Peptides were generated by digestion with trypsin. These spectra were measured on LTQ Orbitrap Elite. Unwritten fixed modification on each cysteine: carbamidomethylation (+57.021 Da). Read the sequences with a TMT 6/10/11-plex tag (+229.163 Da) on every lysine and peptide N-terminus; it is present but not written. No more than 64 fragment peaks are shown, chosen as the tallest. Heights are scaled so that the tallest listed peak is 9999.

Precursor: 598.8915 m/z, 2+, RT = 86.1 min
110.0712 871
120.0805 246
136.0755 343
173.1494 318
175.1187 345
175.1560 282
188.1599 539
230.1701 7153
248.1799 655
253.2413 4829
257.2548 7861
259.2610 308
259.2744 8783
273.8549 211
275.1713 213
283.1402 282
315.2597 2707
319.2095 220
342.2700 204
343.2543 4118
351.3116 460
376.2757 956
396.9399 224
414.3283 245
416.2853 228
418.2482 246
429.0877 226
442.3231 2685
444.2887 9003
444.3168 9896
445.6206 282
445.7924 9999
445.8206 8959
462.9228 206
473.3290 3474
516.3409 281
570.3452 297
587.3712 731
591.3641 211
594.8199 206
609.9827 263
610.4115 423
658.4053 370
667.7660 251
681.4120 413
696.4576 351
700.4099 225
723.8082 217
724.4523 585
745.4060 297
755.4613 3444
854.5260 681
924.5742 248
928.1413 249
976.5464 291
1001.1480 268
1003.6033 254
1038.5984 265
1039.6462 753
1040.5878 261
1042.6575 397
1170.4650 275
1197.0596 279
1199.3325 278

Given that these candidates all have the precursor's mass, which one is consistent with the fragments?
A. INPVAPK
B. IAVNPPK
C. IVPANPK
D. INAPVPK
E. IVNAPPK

IVPANPK, option C. Totals of matched b and y ions: 5 for A, 5 for B, 10 for C, 5 for D and 7 for E.

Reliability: confident, 99%
Annotation: 230.1701 (intact tag); 343.2543 (b1); 473.3290 (y2); 755.4613 (y5); 315.2597 (a1); 442.3231 (b2); 376.2757 (y1); 587.3712 (y3); 854.5260 (y6); 724.4523 (b5); 610.4115 (b4); 658.4053 (y4); 696.4576 (a5); 570.3452 (y3-17); 283.1402 (internal PAN); 414.3283 (a2)